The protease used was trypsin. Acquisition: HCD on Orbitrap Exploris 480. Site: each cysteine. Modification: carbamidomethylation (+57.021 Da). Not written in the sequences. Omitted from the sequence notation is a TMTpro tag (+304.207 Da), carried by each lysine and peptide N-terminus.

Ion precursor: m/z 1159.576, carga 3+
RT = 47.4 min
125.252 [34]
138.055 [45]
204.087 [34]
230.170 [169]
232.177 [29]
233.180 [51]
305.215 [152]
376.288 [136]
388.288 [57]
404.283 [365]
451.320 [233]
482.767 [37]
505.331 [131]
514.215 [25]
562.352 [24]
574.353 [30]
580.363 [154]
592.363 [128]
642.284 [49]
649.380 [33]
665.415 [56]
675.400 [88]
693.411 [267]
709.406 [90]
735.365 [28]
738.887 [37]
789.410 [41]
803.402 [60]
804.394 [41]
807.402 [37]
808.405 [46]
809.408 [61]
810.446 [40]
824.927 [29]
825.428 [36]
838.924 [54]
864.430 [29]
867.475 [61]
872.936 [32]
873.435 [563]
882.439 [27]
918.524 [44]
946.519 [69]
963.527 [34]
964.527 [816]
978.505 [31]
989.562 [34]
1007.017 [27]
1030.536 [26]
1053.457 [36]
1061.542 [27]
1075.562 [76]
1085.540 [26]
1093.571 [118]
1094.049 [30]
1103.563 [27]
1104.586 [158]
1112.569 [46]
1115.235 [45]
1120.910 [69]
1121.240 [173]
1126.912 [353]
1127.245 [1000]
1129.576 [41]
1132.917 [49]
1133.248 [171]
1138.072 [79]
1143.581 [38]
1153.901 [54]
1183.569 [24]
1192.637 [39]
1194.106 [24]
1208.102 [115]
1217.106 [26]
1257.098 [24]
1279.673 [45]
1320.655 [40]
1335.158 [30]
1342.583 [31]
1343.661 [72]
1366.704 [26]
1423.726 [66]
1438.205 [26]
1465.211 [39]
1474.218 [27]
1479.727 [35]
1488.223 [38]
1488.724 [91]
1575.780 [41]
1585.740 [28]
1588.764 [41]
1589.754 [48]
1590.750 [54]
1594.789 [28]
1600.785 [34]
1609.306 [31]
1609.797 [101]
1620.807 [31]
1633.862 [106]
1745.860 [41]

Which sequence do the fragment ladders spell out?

Precursor at m/z 1159.576 and 3+, hence neutral mass 3475.706 Da.

For the y series, read from the C-terminus and start from water plus a proton (19.018):
y1 451.320: +432.302 = K(+304.21)
y2 580.363: +129.043 = E
y3 709.406: +129.043 = E
y4 810.446: +101.040 = T
y5 867.475: +57.029 = G
y6 964.527: +97.052 = P
y7 1093.571: +129.044 = E
y8 1192.637: +99.066 = V
y9 1279.673: +87.036 = S
y10 1366.704: +87.031 = S
y11 1423.726: +57.022 = G
y13 1633.862: +210.136 = maybe L/I + P; order not shown
What is left from the last y ion to MH+: 1842.85 = a gap of unknown composition

b-ion series, N-terminus onward, starting at 1.007 (a proton):
b1 404.283: +403.276 = V with the terminal +304.21
b2 505.331: +101.048 = T
b3 592.363: +87.032 = S
b4 693.411: +101.048 = T
b6 918.524: +225.113 = maybe P + Q; order not shown
b7 989.562: +71.038 = A
b8 1104.586: +115.024 = D
b10 1320.655: +216.069 = maybe D + T, or E + S; order not shown

Between the cleavages of b 1320.655 and y 1633.862, by the precursor mass: 523.20 = a gap of unknown composition

These steps get as far as VTST[225.113]AD[216.069][523.20][210.136]GSSVEPGTEEK, leaving the gaps open.

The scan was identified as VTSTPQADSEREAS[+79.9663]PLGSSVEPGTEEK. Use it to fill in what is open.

- PQ: calculated 225.111, observed 225.113
- SE: calculated 216.075, observed 216.069
- REAS[+79.9663]: calculated 523.179, observed 523.20
- PL: calculated 210.137, observed 210.136
The peptide's calculated mass is 3475.685 Da.

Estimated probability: 90%
Fragment assignments: 305.215 tag ion, 376.288 a1, 404.283 b1, 451.320 y1, 482.767 y6++, 505.331 b2, 514.215 internal PGTEE, 562.352 y2-H2O, 574.353 b3-H2O, 580.363 y2, 592.363 b3, 665.415 a4, 675.400 b4-H2O, 693.411 b4, 709.406 y3, 738.887 b11++, 803.402 b12++, 810.446 y4, 838.924 b13++, 867.475 y5, 873.435 b14-H3PO4++, 918.524 b6, 946.519 y6-H2O, 964.527 y6, 978.505 b16-H3PO4++, 989.562 b7, 1007.017 b17-H3PO4++, 1075.562 y7-H2O, 1093.571 y7, 1094.049 b19-H3PO4++, 1104.586 b8, 1126.912 p-H3PO4+++, 1127.245 p-H3PO4+++ 13C, 1138.072 y19-H3PO4++, 1143.581 b20-H3PO4++, 1153.901 p-NH3+++, 1183.569 b20-H2O++, 1192.637 y8, 1208.102 b21-H3PO4++, 1257.098 b21++, 1279.673 y9, 1320.655 b10, 1343.661 y23-H3PO4++, 1366.704 y10, 1423.726 y11, 1488.223 y26-H3PO4++, 1488.724 y26-H3PO4++ 13C, 1633.862 y13, 1745.860 b14-H3PO4